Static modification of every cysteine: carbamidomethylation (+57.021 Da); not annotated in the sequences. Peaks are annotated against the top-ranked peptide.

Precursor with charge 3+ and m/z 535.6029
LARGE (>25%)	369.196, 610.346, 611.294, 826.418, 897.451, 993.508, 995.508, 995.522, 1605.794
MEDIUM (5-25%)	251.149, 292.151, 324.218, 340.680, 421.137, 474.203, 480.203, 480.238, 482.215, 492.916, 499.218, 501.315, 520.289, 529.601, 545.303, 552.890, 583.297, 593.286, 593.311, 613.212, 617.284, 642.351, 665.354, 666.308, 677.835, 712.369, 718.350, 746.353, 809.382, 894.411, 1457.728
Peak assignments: 251.149: b2, 369.196: y3, 480.203: b4-H2O, 480.238: y4-NH3, 529.601: precursor-H2O+++, 545.303: y10-H2O++, 583.297: a5, 593.286: b5-H2O, 593.311: y5-NH3, 610.346: y5, 611.294: b5, 677.835: y12++, 746.353: y13++, 809.382: y7-NH3, 826.418: y7, 894.411: b8, 897.451: y8
Top hit: LHSCLPADTLQGHR (very strong, 99%)
Modifications: only the fixed ones; Theoretical neutral mass: 1603.7889 Da; Bonds covered: 8 of 13; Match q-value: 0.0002; Observed mass: 1603.787 Da; Stretches of unproven order: S3-L5, L10-Q11, G12-R14

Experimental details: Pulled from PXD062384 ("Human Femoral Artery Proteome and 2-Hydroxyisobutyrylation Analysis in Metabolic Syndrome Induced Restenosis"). Origin (species): Homo sapiens. The proteins had been digested by trypsin. What were the spectra measured on? timsTOF Pro. Peaks come from MaxQuant's processed lists, in which most multiply charged fragments are given as 1+.